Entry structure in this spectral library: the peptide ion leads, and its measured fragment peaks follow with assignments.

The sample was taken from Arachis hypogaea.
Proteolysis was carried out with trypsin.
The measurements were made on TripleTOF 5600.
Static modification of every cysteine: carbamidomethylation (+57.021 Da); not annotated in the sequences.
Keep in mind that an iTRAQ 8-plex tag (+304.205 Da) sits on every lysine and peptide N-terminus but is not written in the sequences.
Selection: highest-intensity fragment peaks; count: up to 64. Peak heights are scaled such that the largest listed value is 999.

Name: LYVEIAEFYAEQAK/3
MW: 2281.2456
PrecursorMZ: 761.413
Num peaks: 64
136.078 516 imm(Y)
141.101 138
143.104 200
145.103 158
147.113 192
155.086 238
173.094 129
175.121 155
201.091 201
201.127 153
201.184 703
203.183 154
205.194 143
212.103 124
215.144 138
219.194 482
221.194 143
226.157 165 y1^2
229.120 177
243.136 208
255.089 491
305.212 320 tag ion
383.207 119
404.277 593
418.289 467 b1
418.311 210
451.315 999 y1
503.347 361
522.351 229 y2
553.359 118 a2
581.349 315
581.367 348 b2
598.385 291
599.377 151
606.360 124
632.394 205
633.378 196 y3-NH3
660.412 120
680.404 150
680.445 201
689.414 210
690.398 148
776.471 186
779.471 176 y4
788.473 463
789.451 229
789.502 152
804.384 171
809.420 116
809.458 863 b4
809.490 288
845.483 434
845.515 253
875.545 175
920.522 145
922.529 167
922.558 259 b5
922.561 133
993.571 200 b6
999.566 244
1122.578 115
1122.617 371 b7
1122.659 239
1521.886 234
Certainty: 0.99